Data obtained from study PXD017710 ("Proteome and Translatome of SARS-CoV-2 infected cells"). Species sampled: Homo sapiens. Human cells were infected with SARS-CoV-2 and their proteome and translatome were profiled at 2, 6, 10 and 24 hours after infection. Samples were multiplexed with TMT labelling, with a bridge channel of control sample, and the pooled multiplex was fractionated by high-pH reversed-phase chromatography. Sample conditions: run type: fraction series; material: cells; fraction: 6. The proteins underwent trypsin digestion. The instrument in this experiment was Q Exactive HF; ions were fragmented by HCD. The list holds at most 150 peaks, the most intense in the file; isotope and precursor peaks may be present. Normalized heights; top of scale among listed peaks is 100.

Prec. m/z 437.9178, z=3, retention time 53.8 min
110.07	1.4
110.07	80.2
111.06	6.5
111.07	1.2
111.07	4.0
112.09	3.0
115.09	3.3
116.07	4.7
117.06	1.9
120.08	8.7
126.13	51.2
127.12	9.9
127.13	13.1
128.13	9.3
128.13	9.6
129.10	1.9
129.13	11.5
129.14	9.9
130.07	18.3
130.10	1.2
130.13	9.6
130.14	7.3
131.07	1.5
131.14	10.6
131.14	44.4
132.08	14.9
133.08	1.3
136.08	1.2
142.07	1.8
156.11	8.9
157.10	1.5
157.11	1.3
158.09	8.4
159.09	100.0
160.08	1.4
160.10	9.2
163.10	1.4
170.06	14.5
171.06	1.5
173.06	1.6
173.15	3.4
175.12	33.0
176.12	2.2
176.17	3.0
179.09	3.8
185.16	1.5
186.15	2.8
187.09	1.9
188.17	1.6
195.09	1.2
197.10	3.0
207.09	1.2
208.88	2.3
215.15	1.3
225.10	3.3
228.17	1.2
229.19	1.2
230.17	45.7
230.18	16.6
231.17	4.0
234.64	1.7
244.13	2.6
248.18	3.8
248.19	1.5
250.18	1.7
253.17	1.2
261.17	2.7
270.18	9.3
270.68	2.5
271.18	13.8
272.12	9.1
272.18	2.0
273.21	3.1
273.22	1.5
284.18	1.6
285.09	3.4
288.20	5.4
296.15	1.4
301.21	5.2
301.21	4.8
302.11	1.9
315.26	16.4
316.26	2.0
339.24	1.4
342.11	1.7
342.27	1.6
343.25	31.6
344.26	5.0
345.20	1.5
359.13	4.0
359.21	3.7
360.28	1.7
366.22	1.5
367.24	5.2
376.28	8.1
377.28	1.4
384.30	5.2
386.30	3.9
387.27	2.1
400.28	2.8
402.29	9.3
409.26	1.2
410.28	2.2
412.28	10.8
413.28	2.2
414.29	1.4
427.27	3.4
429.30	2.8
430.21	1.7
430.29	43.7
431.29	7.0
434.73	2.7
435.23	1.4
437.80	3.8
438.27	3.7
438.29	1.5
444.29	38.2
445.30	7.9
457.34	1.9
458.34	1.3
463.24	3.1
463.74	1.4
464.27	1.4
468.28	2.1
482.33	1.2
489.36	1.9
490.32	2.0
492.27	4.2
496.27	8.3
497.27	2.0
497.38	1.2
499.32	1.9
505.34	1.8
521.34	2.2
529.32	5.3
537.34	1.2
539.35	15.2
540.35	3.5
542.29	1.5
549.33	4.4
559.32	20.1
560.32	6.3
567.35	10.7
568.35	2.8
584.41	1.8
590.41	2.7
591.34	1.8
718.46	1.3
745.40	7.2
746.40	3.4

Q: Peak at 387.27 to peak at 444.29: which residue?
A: The peaks are 57.02 apart, matching glycine (G) with residue mass 57.02.

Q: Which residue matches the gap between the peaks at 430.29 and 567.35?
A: The gap is 137.06, which matches histidine (H), residue mass 137.06.

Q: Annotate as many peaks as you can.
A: 159.09 [imm. W] | 110.07 [imm. H] | 126.13 [reporter] | 230.17 [tag ion] | 131.14 [reporter] | 430.29 [b2] | 444.29 [y4] | 175.12 [y1] | 343.25 [b1] | 559.32 [y5] | 315.26 [a1] | 539.35 [a3] | 271.18 [y2-NH3] | 127.13 [reporter] | 129.13 [reporter] | 412.28 [b2-H2O] | 567.35 [b3] | 131.14 [reporter] | 129.14 [reporter] | 127.12 [reporter] | 128.13 [reporter] | 130.13 [reporter] | 270.18 [int GVI] | 402.29 [a2] | 128.13 [reporter] | 160.10 [imm. W+i] | 272.12 [int DGV] | 158.09 [y1-NH3] | 445.30 [y4+i] | 130.14 [reporter] | 745.40 [y6] | 431.29 [b2+i] | 560.32 [y5+i] | 288.20 [y2] | 344.26 [b1+i] | 549.33 [b3-H2O] | 231.17 [tag ion+i] | 359.13 [int WDG] | 111.07 [imm. H+i] | 540.35 [a3+i] | 746.40 [y6+i] | 427.27 [y4-NH3] | 225.10 [int SH] | 463.24 [b6²⁺] | 112.09 [imm. R-NH3] | 197.10 [int SH-CO] | 568.35 [b3+i] | 434.73 [b5²⁺] | 413.28 [b2-H2O+i] | 176.12 [y1+i] | 387.27 [y3] | 272.18 [y2-NH3+i] | 316.26 [a1+i] | 302.11 [int WD] | 129.10 [int GV-CO] | 173.06 [int DG] | 284.18 [b3²⁺] | 542.29 [y5-NH3] | 157.10 [int GV] | 463.74 [b6²⁺+i] | 435.23 [b5²⁺+i] | 157.11 [y1-H2O] | 207.09 [int SH-H2O]

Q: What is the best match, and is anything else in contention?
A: (+229.16)-ISHWDGVIR
Probability: 99%

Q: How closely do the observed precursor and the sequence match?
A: Calculated m/z: 437.9172; error: +1.3 ppm.